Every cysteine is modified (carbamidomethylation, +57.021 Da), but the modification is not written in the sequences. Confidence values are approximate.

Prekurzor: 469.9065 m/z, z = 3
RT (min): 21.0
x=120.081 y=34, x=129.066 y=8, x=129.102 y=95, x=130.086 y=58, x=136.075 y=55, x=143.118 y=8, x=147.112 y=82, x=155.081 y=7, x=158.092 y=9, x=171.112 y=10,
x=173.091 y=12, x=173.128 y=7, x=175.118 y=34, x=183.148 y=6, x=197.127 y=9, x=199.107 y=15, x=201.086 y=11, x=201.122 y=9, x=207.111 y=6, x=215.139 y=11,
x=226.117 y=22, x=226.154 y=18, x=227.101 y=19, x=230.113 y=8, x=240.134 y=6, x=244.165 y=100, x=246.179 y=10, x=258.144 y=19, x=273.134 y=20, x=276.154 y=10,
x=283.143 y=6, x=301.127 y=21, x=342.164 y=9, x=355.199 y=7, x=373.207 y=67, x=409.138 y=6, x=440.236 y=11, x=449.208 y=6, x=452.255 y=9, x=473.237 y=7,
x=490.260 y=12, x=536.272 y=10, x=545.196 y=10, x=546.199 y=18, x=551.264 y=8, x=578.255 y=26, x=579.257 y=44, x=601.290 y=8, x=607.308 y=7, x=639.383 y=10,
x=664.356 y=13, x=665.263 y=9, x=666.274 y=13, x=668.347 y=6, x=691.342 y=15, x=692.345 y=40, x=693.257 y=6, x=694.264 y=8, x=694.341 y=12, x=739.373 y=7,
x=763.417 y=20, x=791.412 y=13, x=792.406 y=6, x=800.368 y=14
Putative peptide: KTQDQLSAYPEK
Confidence: 99%
PTMs: none
Formula: C61H98N16O22
Theoretical neutral mass: 1406.7042 Da
Bonds covered: 8 of 11
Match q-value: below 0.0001
Source protein: Trafficking protein particle complex 8 (Trappc8, A0A286YCX6)
Organism: Mus musculus
Precursor neutral mass: 1406.698 Da
Assignments: y1-H2O (129.102) | y1-NH3 (130.086) | Imm-Y (136.075) | y1 (147.112) | y2-H2O (258.144) | y2 (276.154) | y3-H2O (355.199) | y3 (373.207) | b4 (473.237) | y4 (536.272) | b5 (601.290) | y5 (607.308) | y6 (694.341)

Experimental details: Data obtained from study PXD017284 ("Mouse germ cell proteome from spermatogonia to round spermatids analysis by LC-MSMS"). The sample was sourced from Mus musculus. Cleavage enzyme: trypsin. These are HCD spectra acquired on Q Exactive HF.